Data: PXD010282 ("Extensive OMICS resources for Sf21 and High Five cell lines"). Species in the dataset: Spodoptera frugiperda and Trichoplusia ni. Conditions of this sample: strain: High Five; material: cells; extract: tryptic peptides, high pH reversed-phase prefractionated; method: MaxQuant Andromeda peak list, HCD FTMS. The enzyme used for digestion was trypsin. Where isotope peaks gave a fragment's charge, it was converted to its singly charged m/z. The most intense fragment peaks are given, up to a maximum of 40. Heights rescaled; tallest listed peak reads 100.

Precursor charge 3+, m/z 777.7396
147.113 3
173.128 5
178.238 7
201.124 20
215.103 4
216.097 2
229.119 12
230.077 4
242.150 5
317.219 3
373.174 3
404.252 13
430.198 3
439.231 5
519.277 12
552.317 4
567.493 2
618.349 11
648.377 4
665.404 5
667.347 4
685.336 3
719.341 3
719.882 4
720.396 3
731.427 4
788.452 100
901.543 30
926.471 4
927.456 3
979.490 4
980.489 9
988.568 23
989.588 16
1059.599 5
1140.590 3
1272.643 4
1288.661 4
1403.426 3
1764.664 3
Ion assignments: y8 = 788.452, y9 = 901.543, y10 = 988.568, a2 = 201.124, y4 = 404.252, b2 = 229.119, y5 = 519.277, y6 = 618.349, y11 = 1059.599, LQ internal = 242.150, b9-H2O = 926.471, b6-H2O = 667.347, y7 = 731.427, VD internal = 215.103, y13 = 1288.661, DN internal = 230.077, y3 = 317.219, DSGL internal = 373.174, y1 = 147.113, b9-NH3 = 927.456, NT internal = 216.097
Peptide call: EVLQNTSATVDNASIGLVDSGLK
Match confidence: firm, 99%
Modified residues: none
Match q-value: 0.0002
Protein: Nucleolar protein dao-5-like (LOC113504951, A0A7E5WR87)
Protein positions: 355-377
Taxon: Trichoplusia ni
Precursor neutral mass: 2330.197 Da
Residues whose order the peaks leave open: E1-V2, L3-V10, D11-N12, G21-L22